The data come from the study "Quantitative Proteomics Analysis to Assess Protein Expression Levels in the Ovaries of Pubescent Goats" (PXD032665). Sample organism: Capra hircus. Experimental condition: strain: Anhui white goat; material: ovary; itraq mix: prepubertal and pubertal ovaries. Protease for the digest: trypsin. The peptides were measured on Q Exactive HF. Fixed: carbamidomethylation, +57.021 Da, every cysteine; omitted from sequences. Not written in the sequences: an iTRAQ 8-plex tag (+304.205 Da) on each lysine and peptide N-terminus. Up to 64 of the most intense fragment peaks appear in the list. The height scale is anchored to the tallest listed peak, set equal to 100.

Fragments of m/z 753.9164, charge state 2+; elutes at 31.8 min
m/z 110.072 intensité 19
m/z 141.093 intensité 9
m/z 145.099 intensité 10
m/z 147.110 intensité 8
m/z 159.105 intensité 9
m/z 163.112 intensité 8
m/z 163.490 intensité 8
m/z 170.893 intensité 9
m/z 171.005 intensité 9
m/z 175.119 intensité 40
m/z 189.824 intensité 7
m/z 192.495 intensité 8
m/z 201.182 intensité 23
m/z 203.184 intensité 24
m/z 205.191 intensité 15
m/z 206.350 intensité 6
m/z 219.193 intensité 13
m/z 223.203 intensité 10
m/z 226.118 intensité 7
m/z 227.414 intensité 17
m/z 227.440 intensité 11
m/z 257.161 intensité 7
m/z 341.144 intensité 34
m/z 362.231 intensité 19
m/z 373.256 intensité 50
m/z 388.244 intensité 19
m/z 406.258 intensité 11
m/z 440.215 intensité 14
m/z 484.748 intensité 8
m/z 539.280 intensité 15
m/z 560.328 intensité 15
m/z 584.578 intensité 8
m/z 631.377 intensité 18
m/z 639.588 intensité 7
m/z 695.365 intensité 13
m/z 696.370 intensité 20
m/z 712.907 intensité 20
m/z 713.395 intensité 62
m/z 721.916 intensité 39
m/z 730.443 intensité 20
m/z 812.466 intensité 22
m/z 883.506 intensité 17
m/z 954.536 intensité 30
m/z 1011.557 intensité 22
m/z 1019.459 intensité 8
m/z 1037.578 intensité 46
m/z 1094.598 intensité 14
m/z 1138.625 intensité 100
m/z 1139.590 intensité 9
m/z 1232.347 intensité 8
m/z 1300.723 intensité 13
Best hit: TM(ox)AAVPQDVVR, firm, 99%
Mods: oxidation on M2 | Formula: C57[13C]7H111N18[15N]O20S | Calculated mass: 1505.8179 Da | Error: +0.3 ppm | Cleavages seen: 7 of 10 | Order not fixed by the main ion series: P6-D8
Peak assignments: 175.119 (y1), 373.256 (y3), 713.395 (y6), 812.466 (y7), 883.506 (y8), 954.536 (y9), 406.258 (b1), 695.365 (b4), 257.161 (y2-NH3), 696.370 (y6-NH3), 1037.578 (y10-CH4SO), 730.443 (b5-CH4SO), 721.916 (parent-CH4SO^2), 341.144 (int(PQD)), 440.215 (int(VPQD)), 539.280 (int(PQDVV))